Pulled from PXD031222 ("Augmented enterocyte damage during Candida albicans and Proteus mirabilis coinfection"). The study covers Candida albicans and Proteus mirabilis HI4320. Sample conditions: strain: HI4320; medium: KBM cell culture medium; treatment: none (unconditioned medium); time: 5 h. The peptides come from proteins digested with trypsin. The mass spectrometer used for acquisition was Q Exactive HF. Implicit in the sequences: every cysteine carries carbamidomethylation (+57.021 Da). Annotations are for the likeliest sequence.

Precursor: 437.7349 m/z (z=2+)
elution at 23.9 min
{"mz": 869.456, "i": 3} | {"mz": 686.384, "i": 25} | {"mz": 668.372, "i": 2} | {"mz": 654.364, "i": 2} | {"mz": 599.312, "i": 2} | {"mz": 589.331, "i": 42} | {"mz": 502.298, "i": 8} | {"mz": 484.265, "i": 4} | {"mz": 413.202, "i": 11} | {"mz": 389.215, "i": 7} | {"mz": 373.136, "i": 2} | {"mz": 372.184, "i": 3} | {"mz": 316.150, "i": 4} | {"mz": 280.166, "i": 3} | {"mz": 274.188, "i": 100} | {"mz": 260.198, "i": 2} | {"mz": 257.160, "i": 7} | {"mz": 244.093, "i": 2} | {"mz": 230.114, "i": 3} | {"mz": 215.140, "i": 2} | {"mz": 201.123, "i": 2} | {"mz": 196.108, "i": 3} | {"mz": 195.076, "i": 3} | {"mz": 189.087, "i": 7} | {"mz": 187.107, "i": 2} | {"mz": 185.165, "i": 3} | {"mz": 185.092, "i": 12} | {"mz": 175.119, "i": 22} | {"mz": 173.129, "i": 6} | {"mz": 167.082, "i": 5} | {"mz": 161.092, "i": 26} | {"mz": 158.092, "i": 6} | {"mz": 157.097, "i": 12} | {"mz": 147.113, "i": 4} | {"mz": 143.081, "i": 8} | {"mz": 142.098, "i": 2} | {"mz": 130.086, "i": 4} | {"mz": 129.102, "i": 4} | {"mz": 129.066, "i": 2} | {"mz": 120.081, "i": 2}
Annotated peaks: y1 +R = 175.119, y2 +V = 274.188, y3 +D = 389.215, y4 +I = 502.298, y5 +S = 589.331, y6 +P = 686.384, b2 +TS = 189.087, y1-NH3 = 158.092, y2-NH3 = 257.160, y6-H2O = 668.372, a2 = 161.092, int. SP-CO = 157.097, int. SP-H2O = 167.082, int. SI-CO = 173.129, int. SP = 185.092, int. SI = 201.123, int. SID = 316.150, int. PSID = 413.202
Leading candidate: TSPSIDVR, secure, 99%
Formula: C36H63N11O14; Precursor error: -0.4 ppm; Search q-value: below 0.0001; Observed mass: 873.455 Da